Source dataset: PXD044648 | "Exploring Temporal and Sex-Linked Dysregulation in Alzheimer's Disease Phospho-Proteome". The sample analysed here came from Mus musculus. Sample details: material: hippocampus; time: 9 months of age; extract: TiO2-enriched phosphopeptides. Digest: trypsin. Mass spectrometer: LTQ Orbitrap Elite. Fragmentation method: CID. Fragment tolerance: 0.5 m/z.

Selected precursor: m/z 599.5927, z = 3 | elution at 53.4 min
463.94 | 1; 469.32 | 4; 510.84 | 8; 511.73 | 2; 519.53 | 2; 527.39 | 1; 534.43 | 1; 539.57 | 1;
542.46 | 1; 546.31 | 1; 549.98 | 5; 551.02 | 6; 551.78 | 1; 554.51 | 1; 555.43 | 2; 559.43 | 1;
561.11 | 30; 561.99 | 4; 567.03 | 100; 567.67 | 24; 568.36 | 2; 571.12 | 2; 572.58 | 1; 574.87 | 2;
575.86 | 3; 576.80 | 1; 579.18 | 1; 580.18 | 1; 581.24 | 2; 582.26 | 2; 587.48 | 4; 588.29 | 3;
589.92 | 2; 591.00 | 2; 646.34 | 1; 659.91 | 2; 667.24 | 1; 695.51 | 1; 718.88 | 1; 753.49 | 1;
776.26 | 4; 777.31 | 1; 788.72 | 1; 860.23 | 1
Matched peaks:
* 469.32 = y9^2
* 567.03 = parent-98^3
Sequence: (pyro)-QES(ph)ADHEGPHSLTLGR (confidence 90%)
Modifications: cyclisation to pyroglutamate on the N-terminus and phosphorylation on S3
Elemental formula: C71H110N23O30P
Intensity explained: 44%
Protein: Spectrin beta chain (Sptbn4, Q8VIE5)
Taxon: Mus musculus